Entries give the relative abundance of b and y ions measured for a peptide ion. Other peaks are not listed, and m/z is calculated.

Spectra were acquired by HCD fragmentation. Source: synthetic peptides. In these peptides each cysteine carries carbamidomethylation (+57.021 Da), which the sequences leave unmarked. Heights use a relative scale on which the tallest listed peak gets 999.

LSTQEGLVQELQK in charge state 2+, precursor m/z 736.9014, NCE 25
147.113 240 y1
201.123 130 b2
275.171 290 y2
302.171 20 b3
388.255 280 y3
430.230 120 b4
517.298 280 y4
559.272 220 b5
586.320 150 y10²⁺
616.294 80 b6
636.843 430 y11²⁺
645.357 629 y5
680.359 110 y12²⁺
729.378 130 b7
744.425 629 y6
828.446 130 b8
857.509 150 y7
914.531 999 y8
956.505 80 b9
1043.573 659 y9
1085.547 110 b10
1171.632 150 y10
1198.631 90 b11
1272.679 100 y11
1326.690 50 b12
1359.711 50 y12

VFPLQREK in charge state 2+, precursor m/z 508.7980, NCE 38
147.113 140 y1
247.144 70 b2
337.203 40 y5²⁺
385.730 450 y6²⁺
432.257 30 y3
459.264 50 y7²⁺
560.315 330 y4
673.399 460 y5
770.452 999 y6
917.520 30 y7

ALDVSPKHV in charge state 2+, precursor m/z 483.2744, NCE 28
118.086 60 y1
185.128 410 b2
255.145 230 y2
284.166 40 y5²⁺
300.155 500 b3
333.700 60 y6²⁺
383.240 40 y3
391.214 280 y7²⁺
399.224 40 b4
424.735 50 b8²⁺
447.756 220 y8²⁺
480.293 340 y4
486.256 30 b5
567.325 490 y5
666.393 260 y6
781.420 999 y7
848.462 20 b8
894.504 30 y8

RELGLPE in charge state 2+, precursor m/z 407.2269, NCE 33
148.060 30 y1
245.113 999 y2
286.151 20 b2
399.235 20 b3
456.257 430 b4
569.341 669 b5

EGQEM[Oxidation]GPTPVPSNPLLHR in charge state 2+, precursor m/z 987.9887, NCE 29
175.119 140 y1
312.178 190 y2
315.130 40 b3
425.262 70 y3
444.173 50 b4
538.346 20 y4
565.327 30 y10²⁺
591.208 30 b5
635.399 190 y5
648.229 20 b6
664.378 20 y12²⁺
692.888 50 y13²⁺
749.442 50 y6
766.406 70 y14²⁺
830.927 30 y15²⁺
836.474 30 y7
846.330 30 b8
894.957 20 y16²⁺
923.467 60 y17²⁺
933.526 999 y8
1032.595 30 y9
1042.451 120 b10
1129.648 500 y10
1230.695 20 y11
1327.748 190 y12
1384.770 280 y13
1531.805 30 y14
1550.716 20 b15

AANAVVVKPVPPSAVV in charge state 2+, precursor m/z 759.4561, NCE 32
118.086 20 y1
143.081 70 b2
217.155 160 y2
257.124 450 b3
288.192 10 y3
328.162 669 b4
427.230 470 b5
472.277 60 y5
523.821 30 b11²⁺
526.298 280 b6
569.329 999 y6
615.864 10 b13²⁺
625.367 110 b7
651.382 10 b14²⁺
753.462 20 b8
765.451 90 y8
850.515 50 b9
893.545 120 y9
949.583 220 b10
992.614 100 y10
1046.636 20 b11
1091.682 170 y11
1190.751 70 y12
1230.720 10 b13
1261.788 10 y13
1301.758 60 b14

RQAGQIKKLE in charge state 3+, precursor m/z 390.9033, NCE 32
148.060 559 y1
178.606 30 b3²⁺
207.116 60 b4²⁺
261.145 140 y2
285.167 709 b2
315.713 40 y5²⁺
356.204 460 b3
389.239 470 y3
413.226 969 b4
455.783 190 b8²⁺
512.325 180 b9²⁺
517.334 410 y4
541.284 999 b5
630.419 100 y5
654.368 350 b6
782.463 330 b7

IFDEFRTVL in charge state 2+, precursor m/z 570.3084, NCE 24
132.102 210 y1
261.160 390 b2
376.187 90 b3
455.227 60 b7²⁺
504.761 180 b8²⁺
513.766 160 y8²⁺
635.388 170 y5
764.430 80 y6
879.457 999 y7
909.446 90 b7
1008.515 240 b8
1026.526 300 y8